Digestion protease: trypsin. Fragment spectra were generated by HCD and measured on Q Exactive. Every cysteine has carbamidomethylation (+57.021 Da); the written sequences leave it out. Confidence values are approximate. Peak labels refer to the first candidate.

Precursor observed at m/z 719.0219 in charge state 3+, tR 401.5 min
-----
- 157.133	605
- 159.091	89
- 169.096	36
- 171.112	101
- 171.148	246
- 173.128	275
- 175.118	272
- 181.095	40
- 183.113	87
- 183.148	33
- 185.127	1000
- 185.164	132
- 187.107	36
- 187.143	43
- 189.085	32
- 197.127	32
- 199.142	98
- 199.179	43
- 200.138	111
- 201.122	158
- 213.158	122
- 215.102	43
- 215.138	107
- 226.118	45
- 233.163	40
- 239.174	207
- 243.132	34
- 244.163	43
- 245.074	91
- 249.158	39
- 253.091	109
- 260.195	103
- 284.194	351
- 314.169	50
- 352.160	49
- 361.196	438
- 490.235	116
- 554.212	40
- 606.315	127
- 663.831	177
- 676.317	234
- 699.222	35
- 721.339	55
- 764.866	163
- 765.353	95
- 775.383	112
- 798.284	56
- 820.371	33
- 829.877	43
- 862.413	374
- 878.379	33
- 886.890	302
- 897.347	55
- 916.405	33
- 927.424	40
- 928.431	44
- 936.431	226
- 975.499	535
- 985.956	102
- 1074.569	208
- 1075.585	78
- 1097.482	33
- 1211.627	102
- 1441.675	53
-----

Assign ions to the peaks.
175.118 -> y1 +R, 361.196 -> y2 +W, 490.235 -> y3 +E, 676.317 -> y4 +W, 775.383 -> y5 +V, 862.413 -> y6 +S, 975.499 -> y7 +L, 1074.569 -> y8 +V, 1211.627 -> y9 +H, 606.315 -> y9^2, 663.831 -> y10^2 +D, 1441.675 -> y11 +N[+0.9840], 721.339 -> y11^2, 764.866 -> y12^2 +S, 886.890 -> y14^2 +DE, 936.431 -> y15^2 +V, 985.956 -> y16^2 +V, 185.127 -> b2 +LA, 284.194 -> b3 +V, 820.371 -> y13-H2O^2, 878.379 -> y14-NH3^2, 927.424 -> y15-H2O^2, 157.133 -> a2, 169.096 -> internal SV-H2O, 171.112 -> internal AV, 171.148 -> internal VV-CO, 173.128 -> internal LS-CO, 183.113 -> internal LS-H2O, 185.164 -> internal VL-CO, 187.107 -> internal SV, 199.142 -> internal VV, 201.122 -> internal LS, 213.158 -> internal VL, 215.102 -> internal VD, 245.074 -> internal DE, 253.091 -> internal DH, 314.169 -> internal VVD, 352.160 -> internal DHV, 159.091 -> Imm-W

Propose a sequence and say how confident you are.
LAVVDESN[+0.9840]DHVLSVWEWR
Certainty: secure, 99%